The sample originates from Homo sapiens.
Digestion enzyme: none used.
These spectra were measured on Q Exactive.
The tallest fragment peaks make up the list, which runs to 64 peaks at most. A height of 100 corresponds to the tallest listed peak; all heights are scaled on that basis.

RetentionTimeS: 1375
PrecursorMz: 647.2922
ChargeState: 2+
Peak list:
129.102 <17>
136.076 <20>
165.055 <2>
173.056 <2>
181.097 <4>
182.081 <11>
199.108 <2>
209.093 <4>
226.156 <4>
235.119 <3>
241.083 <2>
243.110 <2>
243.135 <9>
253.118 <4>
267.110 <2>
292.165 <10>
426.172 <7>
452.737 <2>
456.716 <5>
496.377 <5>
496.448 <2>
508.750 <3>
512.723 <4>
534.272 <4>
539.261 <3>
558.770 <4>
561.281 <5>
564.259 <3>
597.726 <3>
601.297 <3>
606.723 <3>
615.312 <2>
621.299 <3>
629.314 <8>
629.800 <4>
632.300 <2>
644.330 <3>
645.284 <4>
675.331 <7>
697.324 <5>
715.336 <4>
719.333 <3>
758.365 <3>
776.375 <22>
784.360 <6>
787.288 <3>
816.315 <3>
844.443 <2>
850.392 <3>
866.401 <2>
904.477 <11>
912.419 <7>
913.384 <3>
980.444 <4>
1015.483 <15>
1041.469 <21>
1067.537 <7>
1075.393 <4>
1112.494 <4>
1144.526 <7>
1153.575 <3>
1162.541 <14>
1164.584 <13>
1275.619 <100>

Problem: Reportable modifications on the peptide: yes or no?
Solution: Negative.

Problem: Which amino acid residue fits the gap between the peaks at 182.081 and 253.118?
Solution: The interval measures 71.037 and matches alanine (A), residue mass 71.037.

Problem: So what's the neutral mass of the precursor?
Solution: Multiplying (m/z − 1.00728) by 2 gives a neutral mass of 1292.570 Da.

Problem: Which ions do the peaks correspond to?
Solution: b(8)+ at 1041.469, immonium Y at 136.076, y(1)+ at 182.081, b(7)+ at 912.419, b(6)+ at 784.360, b(7)++ at 456.716, y(2)+ at 253.118, b(9)+ at 1112.494, b(2)+ at 226.156, b(8)-NH3++ at 512.723, b(5)+ at 621.299

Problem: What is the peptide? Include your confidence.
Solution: KPHEEYQEAY (near certain)
Probably co-isolated: EPYKTNKGDEL/2 at m/z 647.32, with y(6)+ at 675.331, y(7)+ at 776.375, y(8)+ at 904.477, y(9)+ at 1067.537, b(10)+ at 1162.541, y(10)+ at 1164.584